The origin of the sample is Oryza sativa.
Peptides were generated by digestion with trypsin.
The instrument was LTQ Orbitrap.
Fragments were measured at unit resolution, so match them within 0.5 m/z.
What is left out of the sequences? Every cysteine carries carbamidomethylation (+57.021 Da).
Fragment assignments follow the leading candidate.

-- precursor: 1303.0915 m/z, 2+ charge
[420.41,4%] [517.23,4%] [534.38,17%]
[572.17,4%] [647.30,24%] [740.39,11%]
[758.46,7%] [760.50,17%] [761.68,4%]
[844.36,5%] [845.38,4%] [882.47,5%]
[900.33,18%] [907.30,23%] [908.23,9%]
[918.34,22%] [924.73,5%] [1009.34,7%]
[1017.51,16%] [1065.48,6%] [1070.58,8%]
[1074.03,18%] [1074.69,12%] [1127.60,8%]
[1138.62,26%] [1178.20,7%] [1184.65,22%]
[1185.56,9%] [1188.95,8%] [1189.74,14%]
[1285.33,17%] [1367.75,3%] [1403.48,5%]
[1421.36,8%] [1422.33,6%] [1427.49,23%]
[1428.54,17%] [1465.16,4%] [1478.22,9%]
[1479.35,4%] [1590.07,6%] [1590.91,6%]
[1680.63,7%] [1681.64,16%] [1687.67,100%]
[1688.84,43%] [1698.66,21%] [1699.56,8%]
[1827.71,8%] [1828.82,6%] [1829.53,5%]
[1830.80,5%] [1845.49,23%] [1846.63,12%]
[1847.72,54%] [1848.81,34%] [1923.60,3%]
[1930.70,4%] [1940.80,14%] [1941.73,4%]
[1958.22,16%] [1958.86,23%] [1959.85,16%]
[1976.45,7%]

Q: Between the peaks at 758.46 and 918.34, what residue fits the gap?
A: The spacing of 159.88 matches cysteine (C) with carbamidomethylation, whose residue mass is 160.03.

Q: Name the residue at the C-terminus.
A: Lysine, K.

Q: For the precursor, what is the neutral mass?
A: 2604.168 Da, obtained as 2 × (m/z − 1.00728).

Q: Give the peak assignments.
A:
| m/z | ion |
|---|---|
| 420.41 | y4 |
| 534.38 | y5 +N |
| 647.30 | y6 +I |
| 760.50 | y7 +I |
| 907.30 | y8 +F |
| 1070.58 | y9 +Y |
| 1127.60 | y10 +G |
| 1184.65 | y11 +G |
| 1427.49 | y13 +DQ |
| 1687.67 | y15 +PY |
| 844.36 | y15(2+) |
| 1847.72 | y16 +C |
| 924.73 | y16(2+) |
| 1017.51 | y18(2+) +GE |
| 1074.03 | y19(2+) +L |
| 1138.62 | y20(2+) +E |
| 1188.95 | y21(2+) +T |
| 572.17 | b5 |
| 758.46 | b7 +GE |
| 918.34 | b8 +C |
| 1421.36 | b12 |
| 1698.66 | b15 +GGY |
| 1845.49 | b16 +F |
| 1958.86 | b17 +I |
| 517.23 | y5-17 |
| 1830.80 | y16-17 |
| 740.39 | b7-18 |
| 900.33 | b8-18 |
| 1403.48 | b12-18 |
| 1680.63 | b15-18 |
| 1681.64 | b15-17 |
| 1827.71 | b16-18 |
| 1940.80 | b17-18 |
| 1930.70 | a17 |
| 761.68 | y7 13C |
| 908.23 | y8 13C |
| 1185.56 | y11 13C |
| 1422.33 | b12 13C |
| 1428.54 | y13 13C |
| 1688.84 | y15 13C |
| 1699.56 | b15 13C |
| 1846.63 | b16 13C |
| 1848.81 | y16 13C |
| 1959.85 | b17 13C |

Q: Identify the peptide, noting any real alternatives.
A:
1. DLTELGECPYDQGGYFIINGSEK (0.99)

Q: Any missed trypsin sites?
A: No missed cleavages.